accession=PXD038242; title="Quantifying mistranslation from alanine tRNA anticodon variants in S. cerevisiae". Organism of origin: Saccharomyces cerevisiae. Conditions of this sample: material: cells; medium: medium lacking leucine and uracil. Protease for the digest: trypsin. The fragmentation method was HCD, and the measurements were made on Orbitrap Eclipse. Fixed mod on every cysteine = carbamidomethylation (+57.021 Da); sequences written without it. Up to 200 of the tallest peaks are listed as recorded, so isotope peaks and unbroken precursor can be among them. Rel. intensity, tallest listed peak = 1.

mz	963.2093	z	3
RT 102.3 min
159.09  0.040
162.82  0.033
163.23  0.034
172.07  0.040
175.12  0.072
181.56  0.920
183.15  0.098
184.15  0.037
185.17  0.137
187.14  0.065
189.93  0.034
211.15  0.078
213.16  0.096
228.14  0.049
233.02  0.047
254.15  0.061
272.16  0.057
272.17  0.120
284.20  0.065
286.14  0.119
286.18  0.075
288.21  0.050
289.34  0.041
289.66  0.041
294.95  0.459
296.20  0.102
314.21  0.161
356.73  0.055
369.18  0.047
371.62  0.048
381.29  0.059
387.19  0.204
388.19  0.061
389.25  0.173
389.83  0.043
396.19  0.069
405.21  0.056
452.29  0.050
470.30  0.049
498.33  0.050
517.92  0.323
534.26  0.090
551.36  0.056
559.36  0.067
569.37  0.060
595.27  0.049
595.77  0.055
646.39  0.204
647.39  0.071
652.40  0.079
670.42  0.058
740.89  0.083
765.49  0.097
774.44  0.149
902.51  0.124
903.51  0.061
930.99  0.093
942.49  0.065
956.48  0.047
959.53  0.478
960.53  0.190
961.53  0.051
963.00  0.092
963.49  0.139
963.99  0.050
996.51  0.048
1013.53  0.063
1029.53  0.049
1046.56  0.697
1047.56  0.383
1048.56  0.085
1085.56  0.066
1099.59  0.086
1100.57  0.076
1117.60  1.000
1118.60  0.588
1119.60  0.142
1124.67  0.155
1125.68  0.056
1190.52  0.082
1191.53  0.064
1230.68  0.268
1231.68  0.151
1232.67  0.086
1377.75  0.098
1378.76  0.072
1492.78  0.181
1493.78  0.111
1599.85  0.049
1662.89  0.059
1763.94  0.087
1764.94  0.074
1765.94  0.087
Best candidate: LVTLAATLNNITK[+42.0106]DFIASGQQSK[+42.0106]TLR
Confidence in the match: high
Mods: acetylation on K13 and acetylation on K23; Formula: C127H215N35O41; Mass error: +8.5 ppm; Explained intensity: 65%; Bond coverage: 20 of 25; Taxon: Saccharomyces cerevisiae; Observed mass: 2886.606 Da
Ions assigned:
  175.12 y1
  288.21 y2
  389.25 y3
  559.36 y4
  646.39 y5
  774.44 y6
  902.51 y7
  959.53 y8
  1046.56 y9
  1117.60 y10
  1230.68 y11
  1377.75 y12
  1492.78 y13
  1662.89 y14
  1763.94 y15
  213.16 b2
  314.21 b3
  498.33 b5
  569.37 b6
  670.42 b7
  1124.67 b11
  1029.53 y9-NH3
  1099.59 y10-H2O
  1100.57 y10-NH3
  296.20 b3-H2O
  551.36 b6-H2O
  652.40 b7-H2O
  765.49 b8-H2O
  185.17 a2
  228.14 LN internal
  286.14 K[+42.0106]D internal
  286.18 TLA internal
  369.18 TK[+42.0106]D-H2O internal
  387.19 TK[+42.0106]D internal
  534.26 TK[+42.0106]DF internal
  388.19 TK[+42.0106]D internal 13C
  647.39 y5 13C
  903.51 y7 13C
  960.53 y8 13C
  961.53 y8 13C2
  1047.56 y9 13C
  1048.56 y9 13C2
  1118.60 y10 13C
  1119.60 y10 13C2
  1125.68 b11 13C
  1231.68 y11 13C
  1378.76 y12 13C
  1493.78 y13 13C
  1764.94 y15 13C
  1765.94 y15 13C2